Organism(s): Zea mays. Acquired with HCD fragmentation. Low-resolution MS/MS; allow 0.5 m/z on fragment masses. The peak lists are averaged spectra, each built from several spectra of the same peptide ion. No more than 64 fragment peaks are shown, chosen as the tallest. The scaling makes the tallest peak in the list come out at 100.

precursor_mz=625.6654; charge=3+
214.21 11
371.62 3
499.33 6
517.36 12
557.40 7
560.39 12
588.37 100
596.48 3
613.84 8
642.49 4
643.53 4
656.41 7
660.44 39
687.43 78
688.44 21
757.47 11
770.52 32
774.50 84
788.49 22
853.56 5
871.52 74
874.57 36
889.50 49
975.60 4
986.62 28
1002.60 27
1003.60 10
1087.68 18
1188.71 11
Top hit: SRGDTAVTTIVNLAEEAK - 0.90
Peak annotations:
214.21 11 none
371.62 3 none
499.33 6 b5-H2O
517.36 12 b5
557.40 7 none
560.39 12 a6
588.37 100 b6
596.48 3 none
613.84 8 none
642.49 4 y6-H2O
643.53 4 none
656.41 7 none
660.44 39 y6
687.43 78 b7
688.44 21 b7 13C
757.47 11 y7-NH3
770.52 32 b8-H2O
774.50 84 y7
788.49 22 b8
853.56 5 none
871.52 74 b9-H2O
874.57 36 none
889.50 49 b9
975.60 4 none
986.62 28 y9
1002.60 27 b10
1003.60 10 b10 13C
1087.68 18 y10
1188.71 11 y11